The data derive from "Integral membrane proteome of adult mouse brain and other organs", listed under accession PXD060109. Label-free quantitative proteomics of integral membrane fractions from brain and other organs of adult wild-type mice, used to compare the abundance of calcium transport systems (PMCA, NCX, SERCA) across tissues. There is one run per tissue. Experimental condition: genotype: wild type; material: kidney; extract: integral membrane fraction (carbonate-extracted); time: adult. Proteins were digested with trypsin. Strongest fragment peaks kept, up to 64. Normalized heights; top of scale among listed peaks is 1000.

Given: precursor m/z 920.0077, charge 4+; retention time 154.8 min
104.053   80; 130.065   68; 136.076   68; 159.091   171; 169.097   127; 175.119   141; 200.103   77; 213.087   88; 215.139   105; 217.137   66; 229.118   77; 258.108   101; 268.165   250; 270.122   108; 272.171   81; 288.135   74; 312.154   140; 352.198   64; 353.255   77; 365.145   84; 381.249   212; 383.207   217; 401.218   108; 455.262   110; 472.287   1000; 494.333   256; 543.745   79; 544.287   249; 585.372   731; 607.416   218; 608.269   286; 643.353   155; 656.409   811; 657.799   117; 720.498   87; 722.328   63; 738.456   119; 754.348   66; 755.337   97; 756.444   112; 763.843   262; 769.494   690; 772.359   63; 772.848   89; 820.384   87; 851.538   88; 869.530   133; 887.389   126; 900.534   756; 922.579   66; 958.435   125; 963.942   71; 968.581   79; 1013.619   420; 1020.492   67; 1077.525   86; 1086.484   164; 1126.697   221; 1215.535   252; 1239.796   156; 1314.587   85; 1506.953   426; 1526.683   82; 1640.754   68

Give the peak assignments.
175.119 → y1
472.287 → y4
585.372 → y5
656.409 → y6
769.494 → y7
900.534 → y8
1013.619 → y9
1126.697 → y10
1239.796 → y11
1506.953 → y14
215.139 → b2
352.198 → b3
772.359 → b7
887.389 → b8
958.435 → b9
1086.484 → b10
543.745 → b10++
1215.535 → b11
608.269 → b11++
1314.587 → b12
657.799 → b12++
722.328 → b13++
772.848 → b14++
455.262 → y4-NH3
754.348 → b7-H2O
1526.683 → b14-H2O
763.843 → b14-H2O++
1640.754 → b15-NH3
820.384 → b15-H2O++
963.942 → b17-H2O++
1020.492 → b18-H2O++
1077.525 → b19-NH3++
169.097 → int(PA)
200.103 → int(AQ)
229.118 → int(EV)
258.108 → int(QE)
268.165 → int(PAV)
270.122 → int(WT-H2O)
288.135 → int(WT)
381.249 → int(LPAV)
383.207 → int(TIW-H2O)
401.218 → int(TIW)
494.333 → int(PAVIL)
607.416 → int(PAVILI)
104.053 → Imm-M
159.091 → Imm-W

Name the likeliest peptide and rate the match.
* LTHTSTMDAQEVETIWTILPAVILIMIALPSLR 0.99

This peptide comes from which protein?
Cytochrome c oxidase subunit 2 (Mtco2, P00405), residues 50 to 82.

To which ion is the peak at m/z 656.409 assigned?
Assignment for m/z 656.409: y6, i.e. the last 6 residues (ALPSLR), charge 1+.